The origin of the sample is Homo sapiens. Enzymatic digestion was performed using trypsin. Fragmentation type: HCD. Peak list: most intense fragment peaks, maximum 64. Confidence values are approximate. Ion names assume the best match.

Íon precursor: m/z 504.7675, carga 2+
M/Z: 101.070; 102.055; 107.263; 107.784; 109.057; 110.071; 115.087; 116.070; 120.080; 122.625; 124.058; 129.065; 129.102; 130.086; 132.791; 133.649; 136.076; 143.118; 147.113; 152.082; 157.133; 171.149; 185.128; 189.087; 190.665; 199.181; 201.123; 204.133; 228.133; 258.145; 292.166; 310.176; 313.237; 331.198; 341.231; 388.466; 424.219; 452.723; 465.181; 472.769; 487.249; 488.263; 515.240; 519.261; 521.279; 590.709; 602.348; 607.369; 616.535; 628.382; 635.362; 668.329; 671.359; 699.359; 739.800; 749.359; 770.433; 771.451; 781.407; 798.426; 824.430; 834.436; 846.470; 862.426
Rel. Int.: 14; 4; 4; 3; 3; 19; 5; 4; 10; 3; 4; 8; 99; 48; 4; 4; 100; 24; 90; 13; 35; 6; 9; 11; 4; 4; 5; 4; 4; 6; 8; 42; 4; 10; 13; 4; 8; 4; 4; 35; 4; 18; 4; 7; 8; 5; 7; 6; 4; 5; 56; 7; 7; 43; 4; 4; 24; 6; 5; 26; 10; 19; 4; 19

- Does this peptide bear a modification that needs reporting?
  Yes - oxidation on M4.

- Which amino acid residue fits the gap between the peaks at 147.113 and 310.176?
  The gap is 163.063, which matches tyrosine (Y), residue mass 163.063.

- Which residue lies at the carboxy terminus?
  That is lysine (K).

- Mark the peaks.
  y1-H2O 129.10; y1-NH3 130.09; Imm-Y 136.08; y1 147.11; a2 157.13; b2 185.13; y2-H2O 292.17; y2 310.18; a3 313.24; b3 341.23; y3 424.22; p-CH4SO^2 472.77; b4 488.26; RM[Oxidation]PN internal 515.24; b6-CH4SO 635.36; b6 699.36; b7-CH4SO 798.43; b7 862.43

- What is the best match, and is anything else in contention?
  ALRM[Oxidation]PNYK
Confidence in the match: 99%

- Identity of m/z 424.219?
  The ion y3 accounts for m/z 424.219: the last 3 residues (NYK), charge 1+.

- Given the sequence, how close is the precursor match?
  From the calculated m/z, 504.7684, an error of -1.8 ppm follows.

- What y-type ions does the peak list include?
  y1, y2 and y3.